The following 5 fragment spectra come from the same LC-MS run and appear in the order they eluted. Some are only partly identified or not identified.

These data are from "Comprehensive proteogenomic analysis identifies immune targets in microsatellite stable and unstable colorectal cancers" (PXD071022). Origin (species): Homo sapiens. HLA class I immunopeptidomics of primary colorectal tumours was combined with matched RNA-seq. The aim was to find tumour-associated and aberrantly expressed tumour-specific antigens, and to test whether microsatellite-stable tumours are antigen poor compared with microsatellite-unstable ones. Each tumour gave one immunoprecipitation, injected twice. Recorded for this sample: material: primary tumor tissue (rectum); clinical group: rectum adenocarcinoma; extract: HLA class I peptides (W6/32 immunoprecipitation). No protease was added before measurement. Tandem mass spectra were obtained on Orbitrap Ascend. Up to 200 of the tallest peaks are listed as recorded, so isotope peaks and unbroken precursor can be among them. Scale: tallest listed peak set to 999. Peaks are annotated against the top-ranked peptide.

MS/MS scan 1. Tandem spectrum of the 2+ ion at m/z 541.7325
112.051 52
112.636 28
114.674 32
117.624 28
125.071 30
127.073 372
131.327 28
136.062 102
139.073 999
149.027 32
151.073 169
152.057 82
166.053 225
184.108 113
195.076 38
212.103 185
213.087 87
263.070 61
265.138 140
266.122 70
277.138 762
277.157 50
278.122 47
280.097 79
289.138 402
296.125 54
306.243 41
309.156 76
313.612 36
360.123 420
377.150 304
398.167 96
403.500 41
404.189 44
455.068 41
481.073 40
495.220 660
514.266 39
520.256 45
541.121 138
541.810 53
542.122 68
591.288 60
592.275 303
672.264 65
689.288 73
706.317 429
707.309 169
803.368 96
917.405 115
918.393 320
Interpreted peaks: [(166.053, "y1"), (280.097, "y2"), (377.150, "y3"), (212.103, "b2"), (309.156, "b3"), (520.256, "b5"), (591.288, "b6"), (706.317, "b7"), (803.368, "b8"), (917.405, "b9"), (263.070, "y2-NH3"), (360.123, "y3-NH3"), (195.076, "b2-NH3"), (689.288, "b7-NH3"), (184.108, "a2"), (398.167, "internal-PNAD"), (495.220, "internal-PPNAD"), (592.275, "internal-PPPNAD")]
Candidate peptides:
  NPPPNADPNM(ox) [confident, 99%]
Calculated monoisotopic mass: 1081.4499 Da; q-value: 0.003

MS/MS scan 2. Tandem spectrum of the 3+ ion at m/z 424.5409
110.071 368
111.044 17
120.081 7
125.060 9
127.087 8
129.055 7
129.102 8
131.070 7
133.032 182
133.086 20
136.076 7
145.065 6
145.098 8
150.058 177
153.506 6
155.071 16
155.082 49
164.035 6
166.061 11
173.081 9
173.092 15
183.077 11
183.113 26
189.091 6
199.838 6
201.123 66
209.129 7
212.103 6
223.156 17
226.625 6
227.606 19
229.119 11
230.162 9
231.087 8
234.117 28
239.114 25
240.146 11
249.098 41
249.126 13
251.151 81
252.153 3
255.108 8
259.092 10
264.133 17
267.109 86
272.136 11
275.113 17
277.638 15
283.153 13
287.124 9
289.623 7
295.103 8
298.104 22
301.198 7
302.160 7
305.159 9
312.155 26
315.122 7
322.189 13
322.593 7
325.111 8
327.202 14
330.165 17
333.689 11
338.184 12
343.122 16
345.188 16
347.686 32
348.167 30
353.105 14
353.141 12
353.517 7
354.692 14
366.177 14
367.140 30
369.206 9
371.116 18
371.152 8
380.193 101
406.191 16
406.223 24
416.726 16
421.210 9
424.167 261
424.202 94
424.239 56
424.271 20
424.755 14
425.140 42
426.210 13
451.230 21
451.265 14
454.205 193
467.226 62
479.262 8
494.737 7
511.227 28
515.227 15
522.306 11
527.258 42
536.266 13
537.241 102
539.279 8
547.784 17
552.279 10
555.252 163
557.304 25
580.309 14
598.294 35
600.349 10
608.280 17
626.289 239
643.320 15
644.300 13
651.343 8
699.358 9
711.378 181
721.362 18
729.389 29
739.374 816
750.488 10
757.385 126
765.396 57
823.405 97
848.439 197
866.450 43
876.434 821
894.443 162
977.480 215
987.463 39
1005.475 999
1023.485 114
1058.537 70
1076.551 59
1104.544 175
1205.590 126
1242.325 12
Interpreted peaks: [(150.058, "y1"), (249.126, "y2"), (515.227, "y4"), (536.266, "y9^2+"), (644.300, "b6"), (757.385, "b7"), (894.443, "b8"), (1023.485, "b9"), (527.258, "y9-H2O^2+"), (183.077, "b2-H2O"), (298.104, "b3-H2O"), (454.205, "b4-H2O"), (227.606, "b4-H2O^2+"), (555.252, "b5-H2O"), (626.289, "b6-H2O"), (739.374, "b7-H2O"), (876.434, "b8-H2O"), (1005.475, "b9-H2O"), (1104.544, "b10-H2O"), (173.092, "a2"), (729.389, "a7"), (866.450, "a8"), (201.123, "internal-EV-CO"), (223.156, "internal-IH-CO"), (229.119, "internal-EV"), (239.114, "internal-HE-CO"), (249.098, "internal-HE-H2O"), (251.151, "internal-IH"), (267.109, "internal-HE"), (272.136, "internal-DR"), (322.189, "internal-AIH"), (348.167, "internal-HEV-H2O"), (366.177, "internal-HEV"), (380.193, "internal-IHE"), (451.230, "internal-AIHE"), (479.262, "internal-IHEV"), (110.071, "Imm-H"), (252.153, "internal-IH isotope")]
Candidate peptides:
  EADRTAIHEVM [confident, 99%]
Calculated monoisotopic mass: 1270.5976 Da; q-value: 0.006

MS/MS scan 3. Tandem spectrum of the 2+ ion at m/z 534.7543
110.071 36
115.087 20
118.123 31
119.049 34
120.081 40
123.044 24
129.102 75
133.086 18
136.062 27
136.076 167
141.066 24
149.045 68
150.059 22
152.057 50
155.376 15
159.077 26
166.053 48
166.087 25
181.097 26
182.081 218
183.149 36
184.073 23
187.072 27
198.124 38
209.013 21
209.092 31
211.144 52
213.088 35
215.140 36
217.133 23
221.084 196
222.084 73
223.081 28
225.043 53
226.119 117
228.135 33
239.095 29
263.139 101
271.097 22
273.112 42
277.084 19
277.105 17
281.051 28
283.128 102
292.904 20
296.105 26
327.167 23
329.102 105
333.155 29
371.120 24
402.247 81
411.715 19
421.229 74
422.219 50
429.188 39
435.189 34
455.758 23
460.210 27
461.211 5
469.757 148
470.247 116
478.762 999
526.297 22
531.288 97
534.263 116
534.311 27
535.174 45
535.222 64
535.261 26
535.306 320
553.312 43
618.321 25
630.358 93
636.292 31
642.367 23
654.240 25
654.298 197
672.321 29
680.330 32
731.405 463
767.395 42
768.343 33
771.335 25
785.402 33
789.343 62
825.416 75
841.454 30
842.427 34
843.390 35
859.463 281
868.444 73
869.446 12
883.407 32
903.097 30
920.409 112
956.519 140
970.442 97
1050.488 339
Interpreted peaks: no ion series assigned
Candidate peptides: unidentified
Seems to contain ions of: IPQTVENRL [z=2] - b2 211.144, y3 402.247, y4 531.288, y5 630.358, y6 731.405, y7 859.463, y8 956.519

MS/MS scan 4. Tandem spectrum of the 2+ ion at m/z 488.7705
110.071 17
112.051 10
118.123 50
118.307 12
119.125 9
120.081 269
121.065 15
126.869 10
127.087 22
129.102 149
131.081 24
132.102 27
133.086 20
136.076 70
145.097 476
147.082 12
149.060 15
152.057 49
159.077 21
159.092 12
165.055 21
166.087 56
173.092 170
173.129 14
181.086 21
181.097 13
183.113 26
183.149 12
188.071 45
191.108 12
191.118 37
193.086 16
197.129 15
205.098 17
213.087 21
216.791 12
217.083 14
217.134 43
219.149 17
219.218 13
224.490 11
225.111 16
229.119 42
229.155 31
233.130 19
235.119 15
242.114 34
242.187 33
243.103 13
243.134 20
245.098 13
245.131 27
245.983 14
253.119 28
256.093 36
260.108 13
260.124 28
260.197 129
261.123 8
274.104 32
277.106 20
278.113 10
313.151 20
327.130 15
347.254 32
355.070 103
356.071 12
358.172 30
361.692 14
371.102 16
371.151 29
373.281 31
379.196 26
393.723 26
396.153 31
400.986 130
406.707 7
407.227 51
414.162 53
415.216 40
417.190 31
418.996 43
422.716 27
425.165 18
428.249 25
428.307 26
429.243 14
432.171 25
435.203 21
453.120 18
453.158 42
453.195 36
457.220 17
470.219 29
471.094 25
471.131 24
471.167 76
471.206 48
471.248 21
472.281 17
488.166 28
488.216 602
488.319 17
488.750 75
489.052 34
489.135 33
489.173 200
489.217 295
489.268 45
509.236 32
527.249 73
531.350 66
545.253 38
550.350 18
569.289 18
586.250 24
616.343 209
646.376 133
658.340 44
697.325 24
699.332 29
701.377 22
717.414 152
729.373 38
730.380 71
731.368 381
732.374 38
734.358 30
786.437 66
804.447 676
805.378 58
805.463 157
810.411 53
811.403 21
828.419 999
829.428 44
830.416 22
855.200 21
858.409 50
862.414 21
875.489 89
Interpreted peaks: [(132.102, "y1"), (260.197, "y2"), (373.281, "y3"), (531.350, "y5"), (646.376, "y6"), (717.414, "y7"), (804.447, "y8"), (875.489, "y9"), (173.092, "b2"), (260.124, "b3"), (242.187, "y2-H2O"), (786.437, "y8-H2O"), (393.723, "y8-H2O^2+"), (429.243, "y9-H2O^2+"), (242.114, "b3-H2O"), (313.151, "b4-H2O"), (586.250, "b7-H2O"), (699.332, "b8-H2O"), (145.097, "a2"), (131.081, "internal-AS-CO"), (159.077, "internal-AS"), (256.093, "internal-SAD-H2O"), (274.104, "internal-SAD")]
Candidate peptides:
  TASADGTIKL [confident, 99%]
Calculated monoisotopic mass: 975.5237 Da; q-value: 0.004

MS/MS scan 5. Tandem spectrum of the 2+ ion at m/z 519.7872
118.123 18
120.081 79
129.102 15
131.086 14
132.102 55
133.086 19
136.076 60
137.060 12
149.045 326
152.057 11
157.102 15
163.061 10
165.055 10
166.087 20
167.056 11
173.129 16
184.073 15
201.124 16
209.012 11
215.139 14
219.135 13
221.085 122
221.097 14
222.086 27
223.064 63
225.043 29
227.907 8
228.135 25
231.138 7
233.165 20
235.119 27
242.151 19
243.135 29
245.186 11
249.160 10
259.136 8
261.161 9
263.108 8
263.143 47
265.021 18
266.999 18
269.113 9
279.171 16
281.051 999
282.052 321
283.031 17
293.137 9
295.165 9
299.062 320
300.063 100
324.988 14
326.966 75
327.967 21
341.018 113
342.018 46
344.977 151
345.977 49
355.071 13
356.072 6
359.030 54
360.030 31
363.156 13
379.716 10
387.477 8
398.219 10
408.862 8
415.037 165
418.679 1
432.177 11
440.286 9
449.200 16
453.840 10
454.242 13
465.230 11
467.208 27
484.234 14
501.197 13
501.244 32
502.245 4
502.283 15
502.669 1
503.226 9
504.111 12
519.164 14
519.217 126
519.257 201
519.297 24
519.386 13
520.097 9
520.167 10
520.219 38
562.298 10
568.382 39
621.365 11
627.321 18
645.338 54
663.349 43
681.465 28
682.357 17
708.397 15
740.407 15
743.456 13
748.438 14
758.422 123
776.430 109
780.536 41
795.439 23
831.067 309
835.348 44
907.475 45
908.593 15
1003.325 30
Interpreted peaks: [(132.102, "y1"), (263.143, "y2"), (235.119, "b2"), (562.298, "b5"), (663.349, "b6"), (776.430, "b7"), (907.475, "b8"), (454.242, "b8^2+"), (645.338, "b6-H2O"), (758.422, "b7-H2O"), (379.716, "b7-H2O^2+"), (748.438, "a7")]
Candidate peptides:
  HPDVLTIML [probable, 90%]
Calculated monoisotopic mass: 1037.5580 Da; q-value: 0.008
Further peaks fit a co-eluting peptide: KLVNILVQL [z=2] - b5 568.382, b6 681.465, b7 780.536, b8 908.593